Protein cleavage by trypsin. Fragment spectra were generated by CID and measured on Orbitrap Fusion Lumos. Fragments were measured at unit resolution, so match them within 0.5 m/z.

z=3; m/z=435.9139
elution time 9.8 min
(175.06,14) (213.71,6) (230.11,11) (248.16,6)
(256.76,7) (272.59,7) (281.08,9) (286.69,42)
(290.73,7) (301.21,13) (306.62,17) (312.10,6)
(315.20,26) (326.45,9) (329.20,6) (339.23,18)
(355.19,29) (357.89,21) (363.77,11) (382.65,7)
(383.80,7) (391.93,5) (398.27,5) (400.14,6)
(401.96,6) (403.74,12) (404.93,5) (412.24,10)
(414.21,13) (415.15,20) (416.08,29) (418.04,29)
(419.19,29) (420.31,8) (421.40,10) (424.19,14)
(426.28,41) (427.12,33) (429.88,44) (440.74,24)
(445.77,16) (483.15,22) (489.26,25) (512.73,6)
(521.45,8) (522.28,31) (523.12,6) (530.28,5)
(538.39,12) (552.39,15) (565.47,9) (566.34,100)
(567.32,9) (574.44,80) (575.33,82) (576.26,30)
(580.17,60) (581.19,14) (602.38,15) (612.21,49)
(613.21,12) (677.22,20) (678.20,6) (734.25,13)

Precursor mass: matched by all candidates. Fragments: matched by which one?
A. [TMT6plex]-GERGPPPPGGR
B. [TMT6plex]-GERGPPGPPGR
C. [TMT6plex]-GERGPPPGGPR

It's B: [TMT6plex]-GERGPPGPPGR.

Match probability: 99%
Identified fragments:
- 566.34: b(10)^2+
- 580.17: y(6)
- 612.21: b(4)-NH3
- 429.88: prec-H2O^3+
- 286.69: b(3)^2+
- 426.28: y(4)
- 416.08: b(2)
- 315.20: b(4)^2+
- 489.26: b(8)^2+
- 440.74: b(7)^2+
- 483.15: y(5)
- 677.22: y(7)
- 339.23: y(7)^2+
- 445.77: y(9)^2+
- 175.06: y(1)
- 581.19: y(6) M+1
- 734.25: y(8)
- 613.21: b(4)-NH3 M+1
- 363.77: b(5)^2+
- 412.24: b(6)^2+
- 290.73: y(6)^2+
- 329.20: y(3)
- 678.20: y(7) M+1
- 312.10: y(3)-NH3